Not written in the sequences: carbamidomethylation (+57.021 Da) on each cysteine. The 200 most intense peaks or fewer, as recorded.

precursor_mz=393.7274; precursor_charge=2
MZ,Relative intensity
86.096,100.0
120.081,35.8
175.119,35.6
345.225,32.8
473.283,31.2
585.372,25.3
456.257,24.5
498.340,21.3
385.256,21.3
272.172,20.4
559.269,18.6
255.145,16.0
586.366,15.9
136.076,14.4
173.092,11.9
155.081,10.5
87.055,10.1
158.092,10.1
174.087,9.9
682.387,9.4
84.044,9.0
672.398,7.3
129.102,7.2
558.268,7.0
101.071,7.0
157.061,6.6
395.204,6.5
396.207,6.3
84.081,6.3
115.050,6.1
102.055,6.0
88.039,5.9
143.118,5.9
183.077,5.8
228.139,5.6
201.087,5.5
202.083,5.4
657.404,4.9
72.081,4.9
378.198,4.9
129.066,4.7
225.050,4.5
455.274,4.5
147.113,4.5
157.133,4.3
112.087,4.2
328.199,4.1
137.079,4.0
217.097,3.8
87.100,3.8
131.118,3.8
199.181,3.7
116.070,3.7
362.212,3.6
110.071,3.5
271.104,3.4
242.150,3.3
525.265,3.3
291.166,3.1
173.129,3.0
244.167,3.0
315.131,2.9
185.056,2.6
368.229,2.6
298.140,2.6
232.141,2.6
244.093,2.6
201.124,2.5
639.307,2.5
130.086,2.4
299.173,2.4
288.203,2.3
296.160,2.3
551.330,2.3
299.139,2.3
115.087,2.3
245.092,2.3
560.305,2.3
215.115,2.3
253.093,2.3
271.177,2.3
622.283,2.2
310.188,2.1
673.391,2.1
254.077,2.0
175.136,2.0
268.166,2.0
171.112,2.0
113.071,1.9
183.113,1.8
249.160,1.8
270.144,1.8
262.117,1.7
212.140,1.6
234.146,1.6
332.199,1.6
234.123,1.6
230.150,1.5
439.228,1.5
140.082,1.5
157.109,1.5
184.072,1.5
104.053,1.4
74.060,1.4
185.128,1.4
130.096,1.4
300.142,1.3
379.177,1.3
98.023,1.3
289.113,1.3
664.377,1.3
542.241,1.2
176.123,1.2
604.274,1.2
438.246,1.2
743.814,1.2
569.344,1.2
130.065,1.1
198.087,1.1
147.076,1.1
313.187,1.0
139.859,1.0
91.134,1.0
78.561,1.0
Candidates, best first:
  EALQGLR: 0.99
Mods: none
Precursor error: +0.9 ppm
Explained intensity: 42%
Backbone bonds with an ion: 6 of 6
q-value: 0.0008
Protein match: KOW motif domain-containing protein (TGME49_233000, S8GAM4)
Species: Toxoplasma gondii
Residues the ladder does not order: none
Ion assignments: 175.119: y1 +R; 288.203: y2 +L; 345.225: y3 +G; 473.283: y4 +Q; 586.366: y5 +L; 657.404: y6 +A; 201.087: b2 +EA; 157.109: y1-H2O; 158.092: y1-NH3; 271.177: y2-NH3; 328.199: y3-NH3; 455.274: y4-H2O; 456.257: y4-NH3; 569.344: y5-NH3; 183.077: b2-H2O; 296.160: b3-H2O; 102.055: a1; 173.092: a2; 299.173: int. LQG; 313.187: int. ALQ; 84.044: E-H2O immonium; 86.096: L/I immonium; 101.071: Q immonium; 112.087: R-NH3 immonium; 87.100: L/I immonium iso1; 176.123: y1 iso1

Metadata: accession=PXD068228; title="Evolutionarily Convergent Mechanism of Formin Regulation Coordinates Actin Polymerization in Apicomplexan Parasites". Sample origin: Toxoplasma gondii ME49. Protease: trypsin. Recorded on Orbitrap Eclipse.